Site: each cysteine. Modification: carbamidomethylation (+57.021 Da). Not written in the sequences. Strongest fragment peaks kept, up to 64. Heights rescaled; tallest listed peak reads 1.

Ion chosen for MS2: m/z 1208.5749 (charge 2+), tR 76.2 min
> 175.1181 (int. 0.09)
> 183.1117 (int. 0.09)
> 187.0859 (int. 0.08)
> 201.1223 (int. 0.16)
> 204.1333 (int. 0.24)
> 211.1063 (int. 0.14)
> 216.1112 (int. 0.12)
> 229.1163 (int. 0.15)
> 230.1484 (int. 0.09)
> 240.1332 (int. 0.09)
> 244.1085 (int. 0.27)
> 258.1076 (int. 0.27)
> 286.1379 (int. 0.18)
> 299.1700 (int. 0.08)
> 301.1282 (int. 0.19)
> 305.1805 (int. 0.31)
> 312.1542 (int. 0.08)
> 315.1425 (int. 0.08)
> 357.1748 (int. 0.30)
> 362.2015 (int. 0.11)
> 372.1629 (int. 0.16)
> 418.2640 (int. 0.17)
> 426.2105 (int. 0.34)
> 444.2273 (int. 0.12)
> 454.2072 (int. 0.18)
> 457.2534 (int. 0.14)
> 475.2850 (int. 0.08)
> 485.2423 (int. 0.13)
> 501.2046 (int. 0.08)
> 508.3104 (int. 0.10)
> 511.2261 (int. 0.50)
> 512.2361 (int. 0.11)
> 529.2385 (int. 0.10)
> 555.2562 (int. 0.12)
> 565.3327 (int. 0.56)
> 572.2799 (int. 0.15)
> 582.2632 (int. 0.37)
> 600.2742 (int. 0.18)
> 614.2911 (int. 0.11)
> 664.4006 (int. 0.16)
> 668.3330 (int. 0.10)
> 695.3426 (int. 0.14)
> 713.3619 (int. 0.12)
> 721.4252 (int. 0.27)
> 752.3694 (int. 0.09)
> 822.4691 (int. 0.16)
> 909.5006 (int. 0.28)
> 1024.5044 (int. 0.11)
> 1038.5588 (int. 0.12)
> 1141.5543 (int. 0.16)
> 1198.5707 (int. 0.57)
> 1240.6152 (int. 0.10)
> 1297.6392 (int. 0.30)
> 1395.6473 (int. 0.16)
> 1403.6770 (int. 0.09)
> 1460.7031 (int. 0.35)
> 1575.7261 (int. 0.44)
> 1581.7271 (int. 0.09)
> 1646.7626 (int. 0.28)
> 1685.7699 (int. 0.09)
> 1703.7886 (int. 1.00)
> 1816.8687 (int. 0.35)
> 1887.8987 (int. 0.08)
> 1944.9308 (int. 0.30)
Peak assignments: -
Call: no peptide assigned

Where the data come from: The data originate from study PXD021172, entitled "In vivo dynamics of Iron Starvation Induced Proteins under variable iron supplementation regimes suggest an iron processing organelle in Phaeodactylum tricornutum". Organism of origin: Phaeodactylum tricornutum. Protein cleavage by trypsin. Measured on Q Exactive Plus.